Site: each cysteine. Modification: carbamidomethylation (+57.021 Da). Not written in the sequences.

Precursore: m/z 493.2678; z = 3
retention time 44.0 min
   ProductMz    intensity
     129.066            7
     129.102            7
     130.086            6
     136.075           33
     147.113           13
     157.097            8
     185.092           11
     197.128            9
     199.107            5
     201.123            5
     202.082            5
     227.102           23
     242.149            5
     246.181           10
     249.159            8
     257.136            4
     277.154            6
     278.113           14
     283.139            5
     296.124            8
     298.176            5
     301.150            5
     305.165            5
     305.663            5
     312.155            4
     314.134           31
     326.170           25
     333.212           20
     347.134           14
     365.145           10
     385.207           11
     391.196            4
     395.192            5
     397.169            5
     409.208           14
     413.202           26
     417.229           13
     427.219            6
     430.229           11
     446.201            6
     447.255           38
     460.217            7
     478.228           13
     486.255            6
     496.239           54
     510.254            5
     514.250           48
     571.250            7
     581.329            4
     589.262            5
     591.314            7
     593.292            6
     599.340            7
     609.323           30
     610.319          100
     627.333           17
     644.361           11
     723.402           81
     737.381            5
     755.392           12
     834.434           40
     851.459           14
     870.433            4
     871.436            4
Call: SPEVTLQLYNSVK
How sure: firm
Formula: C66H108N16O22
Monoisotopic mass: 1476.7824 Da
Share of listed intensity explained: 88%
Cleavages seen: 11 of 12
Protein: Interleukin-12 receptor subunit beta-1 (IL12RB1, P42701)
Organism: Homo sapiens
Order not shown by the fragments: S1-P2
Ions assigned:
m/z 129.102: y1-H2O
m/z 130.086: y1-NH3
m/z 136.075: immonium Y
m/z 147.113: y1
m/z 157.097: a2
m/z 185.092: b2
m/z 199.107: internal-PE-CO
m/z 201.123: internal-VT
m/z 202.082: internal-NS
m/z 227.102: internal-PE
m/z 242.149: internal-LQ
m/z 246.181: y2
m/z 249.159: internal-LY-CO
m/z 277.154: internal-LY
m/z 278.113: internal-YN
m/z 283.139: internal-NSV-H2O
m/z 296.124: b3-H2O
m/z 301.150: internal-NSV
m/z 305.663: y5++
m/z 314.134: b3
m/z 326.170: internal-PEV
m/z 333.212: y3
m/z 347.134: internal-YNS-H2O
m/z 365.145: internal-YNS
m/z 385.207: a4
m/z 391.196: internal-LYN
m/z 395.192: b4-H2O
m/z 413.202: b4
m/z 417.229: y7-H2O++
m/z 427.219: internal-PEVT
m/z 430.229: y4-NH3
m/z 447.255: y4
m/z 478.228: internal-LYNS
m/z 486.255: a5
m/z 496.239: b5-H2O
m/z 514.250: b5
m/z 593.292: y5-NH3
m/z 599.340: a6
m/z 609.323: b6-H2O
m/z 610.319: y5
m/z 627.333: b6
m/z 723.402: y6
m/z 737.381: b7-H2O
m/z 755.392: b7
m/z 834.434: y7-NH3
m/z 851.459: y7

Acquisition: In terms of species, the sample is from Homo sapiens. Enzyme: trypsin. How were the ions fragmented? By HCD.